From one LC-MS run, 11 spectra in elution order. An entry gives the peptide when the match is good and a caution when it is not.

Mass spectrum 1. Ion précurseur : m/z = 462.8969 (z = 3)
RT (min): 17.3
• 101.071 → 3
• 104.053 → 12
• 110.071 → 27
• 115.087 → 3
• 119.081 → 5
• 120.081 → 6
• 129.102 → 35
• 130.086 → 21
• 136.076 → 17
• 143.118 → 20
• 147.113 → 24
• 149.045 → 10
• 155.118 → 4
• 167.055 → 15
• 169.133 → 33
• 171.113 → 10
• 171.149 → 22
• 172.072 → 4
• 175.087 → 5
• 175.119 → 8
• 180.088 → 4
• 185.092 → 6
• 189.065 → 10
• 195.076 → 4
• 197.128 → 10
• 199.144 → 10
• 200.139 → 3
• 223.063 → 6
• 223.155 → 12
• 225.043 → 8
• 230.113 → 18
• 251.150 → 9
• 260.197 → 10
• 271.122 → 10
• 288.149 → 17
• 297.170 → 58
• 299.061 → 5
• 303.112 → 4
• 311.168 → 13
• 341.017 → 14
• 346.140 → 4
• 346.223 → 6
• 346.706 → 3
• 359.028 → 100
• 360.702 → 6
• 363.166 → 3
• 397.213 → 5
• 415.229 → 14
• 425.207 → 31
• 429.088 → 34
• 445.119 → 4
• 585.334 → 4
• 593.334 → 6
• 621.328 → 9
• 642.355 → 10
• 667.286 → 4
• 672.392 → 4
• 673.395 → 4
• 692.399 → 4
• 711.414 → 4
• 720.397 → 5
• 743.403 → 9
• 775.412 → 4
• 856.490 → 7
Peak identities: 147.11 -> y1 | 667.29 -> y5 | 288.15 -> b2 | 425.21 -> b3 | 621.33 -> b5 | 311.17 -> b5(2+) | 720.40 -> b6 | 360.70 -> b6(2+) | 129.10 -> y1-H2O | 130.09 -> y1-NH3 | 271.12 -> b2-NH3 | 397.21 -> a3 | 593.33 -> a5 | 692.40 -> a6 | 104.05 -> M immonium | 110.07 -> H immonium
Hits:
#1 MRHPVVM(+31.99)GNWK	about even
#2 MRHPVVMGNW(+31.99)K	about even
The peaks do not settle the modification site.
Taxon: Aliivibrio salmonicida | Observed mass: 1385.669 Da

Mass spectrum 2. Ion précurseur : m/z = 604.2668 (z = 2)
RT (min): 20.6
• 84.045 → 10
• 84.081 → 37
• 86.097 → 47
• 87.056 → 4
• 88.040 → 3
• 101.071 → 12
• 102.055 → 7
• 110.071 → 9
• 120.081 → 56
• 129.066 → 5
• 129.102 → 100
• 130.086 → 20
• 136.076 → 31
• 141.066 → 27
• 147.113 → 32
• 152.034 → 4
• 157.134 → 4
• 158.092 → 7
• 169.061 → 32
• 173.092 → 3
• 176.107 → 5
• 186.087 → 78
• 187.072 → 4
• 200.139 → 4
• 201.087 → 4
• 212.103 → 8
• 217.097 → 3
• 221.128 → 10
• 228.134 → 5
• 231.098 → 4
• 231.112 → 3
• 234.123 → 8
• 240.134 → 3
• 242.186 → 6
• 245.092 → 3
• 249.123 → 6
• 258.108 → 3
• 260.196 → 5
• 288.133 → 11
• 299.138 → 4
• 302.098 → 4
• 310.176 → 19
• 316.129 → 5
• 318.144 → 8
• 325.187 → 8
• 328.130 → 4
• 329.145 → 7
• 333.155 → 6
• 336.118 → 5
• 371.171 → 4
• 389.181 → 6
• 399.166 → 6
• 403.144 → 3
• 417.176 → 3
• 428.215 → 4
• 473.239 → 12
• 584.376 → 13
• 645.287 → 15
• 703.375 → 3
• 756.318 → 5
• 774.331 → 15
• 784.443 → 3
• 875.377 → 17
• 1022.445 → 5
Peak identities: 147.11 -> y1 | 310.18 -> y2 | 473.24 -> y3 | 645.29 -> y5 | 774.33 -> y6 | 875.38 -> y7 | 1022.45 -> y8 | 186.09 -> b2 | 333.16 -> b3 | 129.10 -> y1-H2O | 130.09 -> y1-NH3 | 756.32 -> y6-H2O | 169.06 -> b2-NH3 | 316.13 -> b3-NH3 | 417.18 -> b4-NH3 | 158.09 -> a2 | 187.07 -> int EG | 221.13 -> int FT-CO | 231.10 -> int TE | 231.11 -> int FT-H2O | 249.12 -> int FT | 302.10 -> int EGD | 336.12 -> int GDY | 403.14 -> int TEGD | 84.05 -> E-H2O immonium | 84.08 -> K-NH3 immonium | 87.06 -> N immonium | 88.04 -> D immonium | 102.06 -> E immonium | 120.08 -> F immonium | 136.08 -> Y immonium
Hits:
#1 ANFTEGDYYK	almost certain
Mods: none | Theoretical neutral mass: 1206.5193 Da | Mass error: -0.2 ppm | Cleavages seen: 7 of 9 | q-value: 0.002 | Taxon: Aliivibrio salmonicida | Observed mass: 1206.519 Da | Order taken from the database: A1-N2, G6-D7

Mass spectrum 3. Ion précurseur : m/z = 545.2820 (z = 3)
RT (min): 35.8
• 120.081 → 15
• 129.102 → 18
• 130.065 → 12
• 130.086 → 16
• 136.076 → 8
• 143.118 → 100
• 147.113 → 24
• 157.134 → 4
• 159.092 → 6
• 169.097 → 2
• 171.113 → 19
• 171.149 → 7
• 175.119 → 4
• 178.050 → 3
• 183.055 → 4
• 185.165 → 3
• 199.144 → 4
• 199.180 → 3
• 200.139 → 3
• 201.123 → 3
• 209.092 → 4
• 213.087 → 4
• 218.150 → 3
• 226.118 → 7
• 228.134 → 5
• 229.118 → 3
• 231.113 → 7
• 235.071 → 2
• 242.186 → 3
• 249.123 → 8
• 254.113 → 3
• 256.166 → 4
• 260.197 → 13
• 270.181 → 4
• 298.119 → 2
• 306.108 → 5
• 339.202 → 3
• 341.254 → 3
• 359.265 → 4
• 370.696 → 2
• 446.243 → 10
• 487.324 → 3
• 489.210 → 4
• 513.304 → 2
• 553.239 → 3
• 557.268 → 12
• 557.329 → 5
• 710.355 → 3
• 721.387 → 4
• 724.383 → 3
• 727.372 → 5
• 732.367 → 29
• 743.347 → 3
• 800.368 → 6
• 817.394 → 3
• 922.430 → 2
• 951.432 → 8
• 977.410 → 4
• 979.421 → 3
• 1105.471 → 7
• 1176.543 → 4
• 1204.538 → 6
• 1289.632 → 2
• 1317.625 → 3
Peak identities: 147.11 -> y1 | 218.15 -> y2 | 446.24 -> y4 | 710.36 -> y6 | 922.43 -> y8 | 199.14 -> b2 | 256.17 -> b3 | 129.10 -> y1-H2O | 130.09 -> y1-NH3 | 200.14 -> y2-H2O | 201.12 -> y2-NH3 | 171.15 -> a2 | 136.08 -> Y immonium
Hits:
#1 VVGLVEDPDTYPMAK	highly likely
Mods: none | Theoretical neutral mass: 1632.8069 Da | Mass error: +10.6 ppm | Cleavages seen: 7 of 14 | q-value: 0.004 | Taxon: Aliivibrio salmonicida | Observed mass: 1632.824 Da | Order taken from the database: L4-D7, P8-D9, T10-Y11, P12-M13

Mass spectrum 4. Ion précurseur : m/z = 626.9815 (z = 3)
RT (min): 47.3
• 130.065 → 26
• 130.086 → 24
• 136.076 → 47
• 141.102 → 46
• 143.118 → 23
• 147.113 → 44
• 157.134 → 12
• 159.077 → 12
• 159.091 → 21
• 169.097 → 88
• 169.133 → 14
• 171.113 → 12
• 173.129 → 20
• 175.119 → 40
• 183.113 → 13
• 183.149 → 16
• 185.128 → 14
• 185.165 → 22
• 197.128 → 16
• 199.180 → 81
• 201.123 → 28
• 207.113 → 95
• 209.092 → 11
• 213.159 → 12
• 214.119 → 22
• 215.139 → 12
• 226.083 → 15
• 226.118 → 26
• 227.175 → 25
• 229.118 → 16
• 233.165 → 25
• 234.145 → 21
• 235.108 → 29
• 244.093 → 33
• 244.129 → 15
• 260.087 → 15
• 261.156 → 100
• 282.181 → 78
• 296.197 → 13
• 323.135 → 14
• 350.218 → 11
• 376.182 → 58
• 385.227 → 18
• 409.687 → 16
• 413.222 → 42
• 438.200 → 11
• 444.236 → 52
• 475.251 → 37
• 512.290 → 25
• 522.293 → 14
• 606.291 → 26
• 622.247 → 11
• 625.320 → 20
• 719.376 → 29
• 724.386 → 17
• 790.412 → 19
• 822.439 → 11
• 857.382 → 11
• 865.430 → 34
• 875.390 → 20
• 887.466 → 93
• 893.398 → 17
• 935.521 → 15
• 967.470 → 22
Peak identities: 147.11 -> y1 | 261.16 -> y2 | 376.18 -> y3 | 475.25 -> y4 | 606.29 -> y5 | 719.38 -> y6 | 790.41 -> y7 | 887.47 -> y8 | 444.24 -> y8(2+) | 235.11 -> b2 | 622.25 -> b6 | 893.40 -> b9 | 130.09 -> y1-NH3 | 244.13 -> y2-NH3 | 875.39 -> b9-H2O | 207.11 -> a2 | 260.09 -> int DSG | 282.18 -> int PAL | 413.22 -> int PALM | 512.29 -> int PALMV
Hits:
#1 SFQDSGLTGVPALMVN(+0.98)NK	highly likely
Mods: deamidation on N16 | Theoretical neutral mass: 1877.9193 Da | Mass error: +1.8 ppm | Cleavages seen: 11 of 17 | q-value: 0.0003 | Taxon: Aliivibrio salmonicida | Observed mass: 1877.923 Da | Order taken from the database: S1-F2, Q3-G6, L7-G9

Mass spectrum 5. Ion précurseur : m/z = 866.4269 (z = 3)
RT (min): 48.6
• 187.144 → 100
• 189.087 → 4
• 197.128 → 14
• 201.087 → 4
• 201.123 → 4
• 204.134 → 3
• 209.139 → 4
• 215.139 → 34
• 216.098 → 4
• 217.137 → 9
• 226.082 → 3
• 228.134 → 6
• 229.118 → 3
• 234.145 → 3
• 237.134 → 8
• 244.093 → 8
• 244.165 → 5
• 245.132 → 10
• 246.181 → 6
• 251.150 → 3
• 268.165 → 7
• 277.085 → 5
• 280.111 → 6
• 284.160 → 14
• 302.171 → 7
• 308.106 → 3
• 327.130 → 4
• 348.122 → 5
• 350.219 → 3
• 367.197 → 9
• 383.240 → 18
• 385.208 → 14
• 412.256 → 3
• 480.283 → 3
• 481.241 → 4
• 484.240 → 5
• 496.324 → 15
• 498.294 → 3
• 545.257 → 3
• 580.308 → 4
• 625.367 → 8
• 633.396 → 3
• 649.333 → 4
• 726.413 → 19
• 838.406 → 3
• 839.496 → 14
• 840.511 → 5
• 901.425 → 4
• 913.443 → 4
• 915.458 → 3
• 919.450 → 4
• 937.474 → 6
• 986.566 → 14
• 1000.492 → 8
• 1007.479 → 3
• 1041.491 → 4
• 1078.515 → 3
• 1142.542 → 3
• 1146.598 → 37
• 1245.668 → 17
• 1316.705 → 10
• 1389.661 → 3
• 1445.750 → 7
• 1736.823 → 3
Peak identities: 246.18 -> y2 | 383.24 -> y3 | 496.32 -> y4 | 625.37 -> y5 | 726.41 -> y6 | 839.50 -> y7 | 986.57 -> y8 | 1146.60 -> y9 | 1245.67 -> y10 | 1316.71 -> y11 | 1445.75 -> y12 | 1736.82 -> y15 | 919.45 -> y16(2+) | 215.14 -> b2 | 302.17 -> b3 | 197.13 -> b2-H2O | 284.16 -> b3-H2O | 385.21 -> b4-H2O | 498.29 -> b5-H2O | 187.14 -> a2 | 189.09 -> int ST | 201.09 -> int EA | 201.12 -> int IS | 209.14 -> int HV-CO | 216.10 -> int NE-CO | 226.08 -> int NE-H2O | 228.13 -> int LN | 237.13 -> int HV | 244.09 -> int NE | 251.15 -> int LH | 277.09 -> int M(+15.99)E | 280.11 -> int C(+57.02)F-CO | 308.11 -> int C(+57.02)F | 348.12 -> int M(+15.99)EA | 350.22 -> int LHV | 481.24 -> int TELH
Hits:
#1 TISTLNETGSM(+15.99)EAVC(+57.02)FLTELHVK via the M+1 peak	highly likely
#2 TISTLN(+0.98)ETGSM(+15.99)EAVC(+57.02)FLTELHVK	less likely
The extra dalton could be deamidation or an isotope peak.
Mods: oxidation on M11 and carbamidomethylation on C15 | Theoretical neutral mass: 2595.2560 Da | Cleavages seen: 15 of 22 | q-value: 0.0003 | Taxon: Aliivibrio salmonicida | Observed mass: 2596.259 Da (M+1 peak) | Order taken from the database: T1-I2, T4-E7, G9-M11, V22-K23

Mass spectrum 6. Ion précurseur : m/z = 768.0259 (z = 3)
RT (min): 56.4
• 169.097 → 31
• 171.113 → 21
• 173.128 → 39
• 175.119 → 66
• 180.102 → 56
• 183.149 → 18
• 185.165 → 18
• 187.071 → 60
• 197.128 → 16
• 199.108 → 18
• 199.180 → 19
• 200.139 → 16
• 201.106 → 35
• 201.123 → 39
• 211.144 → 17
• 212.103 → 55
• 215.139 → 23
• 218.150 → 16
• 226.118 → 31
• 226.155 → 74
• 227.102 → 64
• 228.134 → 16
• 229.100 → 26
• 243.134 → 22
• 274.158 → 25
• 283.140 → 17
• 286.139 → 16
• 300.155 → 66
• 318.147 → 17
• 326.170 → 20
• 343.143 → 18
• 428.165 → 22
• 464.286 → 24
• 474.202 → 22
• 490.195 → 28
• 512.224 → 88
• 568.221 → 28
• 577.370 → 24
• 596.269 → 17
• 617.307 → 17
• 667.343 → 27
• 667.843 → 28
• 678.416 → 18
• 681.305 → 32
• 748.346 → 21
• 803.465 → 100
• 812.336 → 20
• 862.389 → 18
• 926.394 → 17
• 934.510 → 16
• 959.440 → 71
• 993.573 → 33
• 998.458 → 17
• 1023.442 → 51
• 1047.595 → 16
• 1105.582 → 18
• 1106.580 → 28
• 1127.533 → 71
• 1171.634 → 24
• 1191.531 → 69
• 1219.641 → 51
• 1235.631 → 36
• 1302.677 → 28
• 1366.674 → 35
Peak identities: 175.12 -> y1 | 568.22 -> y4 | 681.31 -> y5 | 926.39 -> y7 | 1023.44 -> y8 | 512.22 -> y8(2+) | 1191.53 -> y10 | 596.27 -> y10(2+) | 187.07 -> b2 | 300.16 -> b3 | 998.46 -> b10 | 617.31 -> y5-CH4SO | 748.35 -> y6-CH4SO | 862.39 -> y7-CH4SO | 959.44 -> y8-CH4SO | 1127.53 -> y10-CH4SO | 283.14 -> int GPQ | 343.14 -> int PNM
Hits:
#1 GELFGPN(+0.98)GPQLPAPNMLM(+15.99)MDR	highly likely
#2 GELFGPNGPQ(+0.98)LPAPNMLM(+15.99)MDR	less likely
#3 GELFGPNGPQ(+0.98)LPAPNMLMM(+15.99)DR	less likely
The peaks do not settle the modification site.
Mods: deamidation on N7 and oxidation on M18 | Theoretical neutral mass: 2301.0592 Da | Mass error: -1.4 ppm | Cleavages seen: 9 of 20 | Taxon: Aliivibrio salmonicida | Observed mass: 2301.056 Da | Order taken from the database: G1-E2, F4-Q10, P12-A13, N15-M16, M18-D20

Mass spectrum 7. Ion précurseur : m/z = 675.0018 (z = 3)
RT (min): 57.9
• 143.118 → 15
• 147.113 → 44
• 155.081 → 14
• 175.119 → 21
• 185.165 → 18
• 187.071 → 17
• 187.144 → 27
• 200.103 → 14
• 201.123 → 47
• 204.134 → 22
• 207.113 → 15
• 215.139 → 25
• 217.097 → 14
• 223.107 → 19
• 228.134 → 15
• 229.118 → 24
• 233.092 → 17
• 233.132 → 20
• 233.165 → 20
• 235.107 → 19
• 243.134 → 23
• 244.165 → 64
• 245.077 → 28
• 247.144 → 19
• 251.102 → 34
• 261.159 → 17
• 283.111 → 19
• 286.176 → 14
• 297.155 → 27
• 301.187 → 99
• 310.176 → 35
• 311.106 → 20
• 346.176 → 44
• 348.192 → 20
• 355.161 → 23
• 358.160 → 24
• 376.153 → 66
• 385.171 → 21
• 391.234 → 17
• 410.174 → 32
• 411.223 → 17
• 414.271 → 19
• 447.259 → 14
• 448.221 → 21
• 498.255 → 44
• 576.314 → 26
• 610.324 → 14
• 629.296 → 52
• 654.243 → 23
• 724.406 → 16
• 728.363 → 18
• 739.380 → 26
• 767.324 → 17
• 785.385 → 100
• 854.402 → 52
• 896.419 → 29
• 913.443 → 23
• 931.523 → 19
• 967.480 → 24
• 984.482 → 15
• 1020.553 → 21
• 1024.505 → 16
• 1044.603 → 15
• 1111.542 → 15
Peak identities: 147.11 -> y1 | 310.18 -> y2 | 411.22 -> y3 | 498.26 -> y4 | 629.30 -> y5 | 728.36 -> y6 | 785.39 -> y7 | 913.44 -> y8 | 984.48 -> y9 | 251.10 -> b2 | 610.32 -> b5 | 967.48 -> b8 | 896.42 -> y8-NH3 | 448.22 -> y8-H2O(2+) | 233.09 -> b2-H2O | 346.18 -> b3-H2O | 223.11 -> a2 | 348.19 -> int SLF | 358.16 -> int IED | 447.26 -> int SLFV
Hits:
#1 YSLFVIEDAAQGVMSTYK via the M+1 peak	almost certain
Mods: none | Theoretical neutral mass: 2020.9816 Da | Cleavages seen: 12 of 17 | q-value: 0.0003 | Taxon: Aliivibrio salmonicida | Observed mass: 2021.984 Da (M+1 peak) | Order taken from the database: Y1-S2, L3-V5, I6-D8

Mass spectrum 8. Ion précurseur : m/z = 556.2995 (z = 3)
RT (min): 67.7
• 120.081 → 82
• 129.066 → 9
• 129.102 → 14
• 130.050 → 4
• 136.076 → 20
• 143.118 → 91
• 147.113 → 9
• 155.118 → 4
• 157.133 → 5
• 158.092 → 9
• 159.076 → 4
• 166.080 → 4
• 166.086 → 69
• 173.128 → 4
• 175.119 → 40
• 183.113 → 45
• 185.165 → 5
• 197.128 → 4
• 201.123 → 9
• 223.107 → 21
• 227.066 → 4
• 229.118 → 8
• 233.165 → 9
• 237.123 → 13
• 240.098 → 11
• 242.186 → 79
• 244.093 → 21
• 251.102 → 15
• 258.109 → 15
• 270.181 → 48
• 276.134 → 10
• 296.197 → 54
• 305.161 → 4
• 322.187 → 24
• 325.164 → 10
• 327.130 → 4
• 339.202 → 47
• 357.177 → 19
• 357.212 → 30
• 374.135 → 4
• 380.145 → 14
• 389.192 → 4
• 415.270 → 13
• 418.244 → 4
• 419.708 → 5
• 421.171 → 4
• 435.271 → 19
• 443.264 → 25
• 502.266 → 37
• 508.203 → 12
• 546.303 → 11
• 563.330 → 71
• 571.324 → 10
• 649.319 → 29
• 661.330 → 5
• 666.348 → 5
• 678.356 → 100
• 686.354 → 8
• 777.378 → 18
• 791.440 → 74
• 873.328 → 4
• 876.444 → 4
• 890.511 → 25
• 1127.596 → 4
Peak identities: 175.12 -> y1 | 322.19 -> y2 | 435.27 -> y3 | 563.33 -> y4 | 678.36 -> y5 | 791.44 -> y6 | 890.51 -> y7 | 270.18 -> b2 | 357.21 -> b3 | 649.32 -> b5 | 777.38 -> b6 | 876.44 -> b7 | 158.09 -> y1-NH3 | 305.16 -> y2-NH3 | 418.24 -> y3-NH3 | 546.30 -> y4-NH3 | 661.33 -> y5-NH3 | 339.20 -> b3-H2O | 502.27 -> b4-H2O | 143.12 -> a1 | 242.19 -> a2 | 201.12 -> int LD-CO | 223.11 -> int SY-CO | 229.12 -> int LD | 240.10 -> int EQ-H2O | 244.09 -> int DQ | 251.10 -> int SY | 258.11 -> int EQ | 357.18 -> int EQV | 380.15 -> int SYE | 421.17 -> int YEQ | 508.20 -> int SYEQ | 120.08 -> F immonium | 136.08 -> Y immonium
Hits:
#1 (+57.02)-IVSYEQVLDQLFR	more likely than not
Observed mass: 1665.877 Da

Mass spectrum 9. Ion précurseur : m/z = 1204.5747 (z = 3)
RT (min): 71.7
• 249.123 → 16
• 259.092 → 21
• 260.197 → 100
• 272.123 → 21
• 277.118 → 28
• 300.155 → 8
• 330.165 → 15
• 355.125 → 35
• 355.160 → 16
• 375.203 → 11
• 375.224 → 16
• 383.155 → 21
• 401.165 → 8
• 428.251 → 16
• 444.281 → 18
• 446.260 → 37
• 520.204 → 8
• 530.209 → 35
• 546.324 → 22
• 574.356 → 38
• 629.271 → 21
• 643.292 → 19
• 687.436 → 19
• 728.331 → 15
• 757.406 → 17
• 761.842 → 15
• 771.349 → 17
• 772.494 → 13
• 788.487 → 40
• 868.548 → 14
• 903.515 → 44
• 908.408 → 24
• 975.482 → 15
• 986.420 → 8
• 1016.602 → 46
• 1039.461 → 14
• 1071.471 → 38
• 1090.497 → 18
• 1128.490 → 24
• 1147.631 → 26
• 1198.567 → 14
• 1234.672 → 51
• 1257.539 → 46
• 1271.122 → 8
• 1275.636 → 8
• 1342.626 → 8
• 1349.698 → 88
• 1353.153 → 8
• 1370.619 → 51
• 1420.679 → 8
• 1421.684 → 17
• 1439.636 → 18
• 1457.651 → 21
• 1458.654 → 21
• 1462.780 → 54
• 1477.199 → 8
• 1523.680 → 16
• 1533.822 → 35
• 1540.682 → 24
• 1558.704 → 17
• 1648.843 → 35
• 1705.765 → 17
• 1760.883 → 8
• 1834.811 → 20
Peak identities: 260.20 -> y2 | 375.22 -> y3 | 446.26 -> y4 | 574.36 -> y5 | 687.44 -> y6 | 788.49 -> y7 | 903.52 -> y8 | 1016.60 -> y9 | 1147.63 -> y10 | 1234.67 -> y11 | 1349.70 -> y12 | 1462.78 -> y13 | 1533.82 -> y14 | 1648.84 -> y15 | 1420.68 -> y25(2+) | 272.12 -> b3 | 401.17 -> b4 | 530.21 -> b5 | 643.29 -> b6 | 771.35 -> b7 | 908.41 -> b8 | 1071.47 -> b9 | 1128.49 -> b10 | 1257.54 -> b11 | 629.27 -> b11(2+) | 1370.62 -> b12 | 1457.65 -> b13 | 1558.70 -> b14 | 1705.77 -> b15 | 1834.81 -> b16 | 1039.46 -> b18(2+) | 428.25 -> y4-H2O | 383.16 -> b4-H2O | 1439.64 -> b13-H2O | 1540.68 -> b14-H2O | 1342.63 -> a12 | 1198.57 -> precursor-NH3(3+) | 249.12 -> int TF | 259.09 -> int EE | 277.12 -> int FE | 300.16 -> int GEL | 330.17 -> int ELS | 520.20 -> int FEQD | 1458.65 -> b13 13C
Hits:
#1 N(+0.98)GVEEIQHYGELSTFEQDALDSMLDTLKADIK via the M+1 peak	highly likely
Mods: deamidation on N1 | Theoretical neutral mass: 3609.7032 Da | Cleavages seen: 28 of 31 | Taxon: Aliivibrio salmonicida | Observed mass: 3610.702 Da (M+1 peak) | Order taken from the database: N1-V3, I31-K32

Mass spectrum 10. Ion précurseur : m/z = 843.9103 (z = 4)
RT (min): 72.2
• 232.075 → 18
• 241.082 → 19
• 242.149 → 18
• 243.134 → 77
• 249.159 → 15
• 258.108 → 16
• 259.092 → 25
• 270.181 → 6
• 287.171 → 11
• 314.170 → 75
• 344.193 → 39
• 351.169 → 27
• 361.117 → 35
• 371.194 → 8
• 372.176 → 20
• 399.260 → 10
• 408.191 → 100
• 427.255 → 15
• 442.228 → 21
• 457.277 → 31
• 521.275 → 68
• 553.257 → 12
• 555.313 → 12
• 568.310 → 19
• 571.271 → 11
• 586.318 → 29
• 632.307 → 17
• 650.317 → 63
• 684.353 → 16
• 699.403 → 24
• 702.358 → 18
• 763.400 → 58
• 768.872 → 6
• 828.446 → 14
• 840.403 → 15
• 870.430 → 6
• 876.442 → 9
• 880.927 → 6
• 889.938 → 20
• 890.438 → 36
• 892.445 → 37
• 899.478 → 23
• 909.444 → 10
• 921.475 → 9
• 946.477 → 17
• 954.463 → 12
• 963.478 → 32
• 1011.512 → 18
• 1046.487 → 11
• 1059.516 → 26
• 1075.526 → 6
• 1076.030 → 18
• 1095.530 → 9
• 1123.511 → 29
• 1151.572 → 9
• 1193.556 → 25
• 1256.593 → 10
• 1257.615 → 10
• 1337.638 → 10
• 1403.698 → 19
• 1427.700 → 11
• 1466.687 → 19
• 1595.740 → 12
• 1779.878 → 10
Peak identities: 351.17 -> y3 | 408.19 -> y4 | 521.28 -> y5 | 650.32 -> y6 | 763.40 -> y7 | 892.45 -> y8 | 963.48 -> y9 | 1123.51 -> y10 | 243.13 -> b2 | 314.17 -> b3 | 427.26 -> b4 | 555.31 -> b5 | 684.35 -> b6 | 870.43 -> b7 | 840.40 -> b14(2+) | 889.94 -> b15(2+) | 946.48 -> b16(2+) | 1075.53 -> b18(2+) | 287.17 -> y3-CH4SO | 344.19 -> y4-CH4SO | 457.28 -> y5-CH4SO | 586.32 -> y6-CH4SO | 632.31 -> y6-H2O | 699.40 -> y7-CH4SO | 828.45 -> y8-CH4SO | 899.48 -> y9-CH4SO | 1059.52 -> y10-CH4SO | 553.26 -> y10-H2O(2+) | 954.46 -> b8-NH3 | 880.93 -> b15-H2O(2+) | 399.26 -> a4 | 232.08 -> int C(+57.02)A | 241.08 -> int EE-H2O | 242.15 -> int LQ | 258.11 -> int QE | 259.09 -> int EE | 361.12 -> int C(+57.02)AE | 371.19 -> int LQE | 372.18 -> int IEE | 442.23 -> int EALQ | 890.44 -> b15(2+) 13C | 1076.03 -> b18(2+) 13C
Hits:
#1 IEALQEWTTENLHNVIEEVC(+57.02)AELEIGM(+15.99)GK via the M+1 peak	almost certain
Mods: carbamidomethylation on C20 and oxidation on M27 | Theoretical neutral mass: 3370.6061 Da | Cleavages seen: 18 of 28 | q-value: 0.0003 | Taxon: Aliivibrio salmonicida | Observed mass: 3371.612 Da (M+1 peak) | Order taken from the database: I1-E2, T8-N14, M27-K29

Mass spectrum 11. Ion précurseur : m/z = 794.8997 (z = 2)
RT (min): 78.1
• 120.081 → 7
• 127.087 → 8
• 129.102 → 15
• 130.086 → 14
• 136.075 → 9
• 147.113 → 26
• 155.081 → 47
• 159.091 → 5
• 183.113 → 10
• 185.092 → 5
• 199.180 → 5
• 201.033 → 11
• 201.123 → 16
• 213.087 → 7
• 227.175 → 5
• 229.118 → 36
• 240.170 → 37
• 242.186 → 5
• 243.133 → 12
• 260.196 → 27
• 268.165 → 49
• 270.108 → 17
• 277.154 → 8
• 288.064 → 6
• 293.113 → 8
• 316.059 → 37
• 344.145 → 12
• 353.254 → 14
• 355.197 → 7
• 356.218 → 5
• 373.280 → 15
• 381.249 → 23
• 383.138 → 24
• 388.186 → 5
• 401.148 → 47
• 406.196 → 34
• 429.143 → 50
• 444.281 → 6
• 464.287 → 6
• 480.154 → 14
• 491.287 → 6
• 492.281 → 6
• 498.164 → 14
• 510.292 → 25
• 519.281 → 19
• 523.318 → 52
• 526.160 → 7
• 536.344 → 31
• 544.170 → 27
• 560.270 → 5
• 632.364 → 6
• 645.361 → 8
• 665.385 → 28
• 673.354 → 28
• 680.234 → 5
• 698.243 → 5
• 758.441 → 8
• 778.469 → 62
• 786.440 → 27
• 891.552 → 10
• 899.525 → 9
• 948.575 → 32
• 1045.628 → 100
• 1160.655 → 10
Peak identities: 147.11 -> y1 | 260.20 -> y2 | 373.28 -> y3 | 536.34 -> y4 | 665.39 -> y5 | 778.47 -> y6 | 891.55 -> y7 | 948.58 -> y8 | 1045.63 -> y9 | 523.32 -> y9(2+) | 1160.66 -> y10 | 201.03 -> b2 | 316.06 -> b3 | 429.14 -> b4 | 544.17 -> b5 | 698.24 -> b7 | 129.10 -> y1-H2O | 130.09 -> y1-NH3 | 242.19 -> y2-H2O | 526.16 -> b5-H2O | 680.23 -> b7-H2O | 288.06 -> a3 | 401.15 -> a4 | 127.09 -> int PG-CO | 155.08 -> int PG | 185.09 -> int DP-CO | 199.18 -> int II-CO | 201.12 -> int DL-CO | 213.09 -> int DP | 227.18 -> int II | 229.12 -> int DL | 243.13 -> int IE | 268.17 -> int PGI | 270.11 -> int DPG | 277.15 -> int YL | 293.11 -> int EY | 344.15 -> int DLD | 356.22 -> int IIE | 381.25 -> int PGII | 388.19 -> int IEY-H2O | 406.20 -> int IEY | 510.29 -> int PGIIE | 519.28 -> int IIEY | 673.35 -> int PGIIEY | 136.08 -> Y immonium
Hits:
#1 C(+39.99)GDLDPGIIEYLLK	more likely than not
Observed mass: 1587.785 Da

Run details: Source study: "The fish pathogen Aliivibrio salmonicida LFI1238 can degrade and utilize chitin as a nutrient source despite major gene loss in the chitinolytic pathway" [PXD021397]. Derived from Aliivibrio salmonicida LFI1238. Sample conditions: strain: LFI1238; medium: minimal medium with 1% beta-chitin as sole carbon source; time: mid-exponential phase. Cleaved with trypsin. Instrument = Q Exactive; fragmentation = HCD.